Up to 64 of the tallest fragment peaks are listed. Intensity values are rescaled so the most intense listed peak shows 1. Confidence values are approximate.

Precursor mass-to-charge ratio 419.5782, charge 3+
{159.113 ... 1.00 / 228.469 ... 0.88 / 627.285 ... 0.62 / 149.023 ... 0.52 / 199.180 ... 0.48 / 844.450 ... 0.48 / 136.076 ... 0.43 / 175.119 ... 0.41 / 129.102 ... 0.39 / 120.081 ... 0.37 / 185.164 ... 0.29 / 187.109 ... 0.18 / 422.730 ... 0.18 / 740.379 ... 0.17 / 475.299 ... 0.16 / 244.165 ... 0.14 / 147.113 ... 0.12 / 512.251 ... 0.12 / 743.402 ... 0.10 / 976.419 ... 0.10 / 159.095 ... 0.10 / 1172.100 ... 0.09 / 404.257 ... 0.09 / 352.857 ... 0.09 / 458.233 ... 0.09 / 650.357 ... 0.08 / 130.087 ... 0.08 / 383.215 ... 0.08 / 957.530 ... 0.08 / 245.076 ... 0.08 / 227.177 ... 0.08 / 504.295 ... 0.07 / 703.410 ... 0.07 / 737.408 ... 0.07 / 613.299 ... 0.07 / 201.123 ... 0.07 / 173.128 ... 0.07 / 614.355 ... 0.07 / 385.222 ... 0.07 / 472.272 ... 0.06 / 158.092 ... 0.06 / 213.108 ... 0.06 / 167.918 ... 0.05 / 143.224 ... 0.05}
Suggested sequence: SVLITEDRVPK
Estimated confidence: 0.99
Runners-up: nothing close
Formula: C55H97N15O18; Theoretical neutral mass: 1255.7136 Da; Error: -0.7 ppm; Bond coverage: 7 of 10; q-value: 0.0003; Precursor neutral mass: 1255.713 Da
Fragment annotation:
129.102,y1-H2O
130.087,y1-NH3
147.113,y1
159.113,a2
187.109,b2
244.165,y2
422.730,y7(2+)
614.355,y5
740.379,b7-H2O
743.402,y6
844.450,y7
957.530,y8

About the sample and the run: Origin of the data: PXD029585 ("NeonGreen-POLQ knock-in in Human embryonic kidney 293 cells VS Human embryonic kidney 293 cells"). Taxonomy: Homo sapiens. Conditions of this sample: strain: HEK-293T; material: nuclear extract; extract: mNeonGreen-Trap immunoprecipitation. Digestion of the proteins employed trypsin. Spectra were acquired by HCD fragmentation; the instrument was Orbitrap Exploris 480.